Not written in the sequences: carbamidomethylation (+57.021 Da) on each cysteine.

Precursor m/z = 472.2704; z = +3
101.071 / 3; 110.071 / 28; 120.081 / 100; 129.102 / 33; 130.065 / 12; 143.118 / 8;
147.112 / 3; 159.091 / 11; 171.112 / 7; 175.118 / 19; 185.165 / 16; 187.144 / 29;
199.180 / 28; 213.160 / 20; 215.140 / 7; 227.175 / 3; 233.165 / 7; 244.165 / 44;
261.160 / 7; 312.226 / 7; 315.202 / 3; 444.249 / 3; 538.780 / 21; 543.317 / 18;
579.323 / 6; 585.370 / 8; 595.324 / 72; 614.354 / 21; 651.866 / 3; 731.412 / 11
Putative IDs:
* LVVVQDFAVEAPK (very strong)
Formula: C66H107N15O19; Bonds covered: 8 of 12; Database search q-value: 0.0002; Taxon: Pseudomonas putida
Assigned peaks: 147.112 = y1+ | 244.165 = y2+ | 315.202 = y3+ | 444.249 = y4+ | 543.317 = y5+ | 614.354 = y6+ | 213.160 = b2+ | 312.226 = b3+ | 129.102 = y1-H2O+ | 185.165 = a2+ | 143.118 = internal AV-CO | 171.112 = internal AV | 101.071 = Q immonium | 120.081 = F immonium

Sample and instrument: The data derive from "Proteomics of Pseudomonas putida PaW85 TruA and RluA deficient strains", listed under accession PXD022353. Sample: Pseudomonas putida KT2440. Sample conditions: strain: PaW85 (KT2440 isogenic); material: whole cells; genotype: truA deletion; medium: M9 glucose + casamino acids; time: mid-log phase. The digest was prepared with trypsin. The instrument was LTQ Orbitrap XL.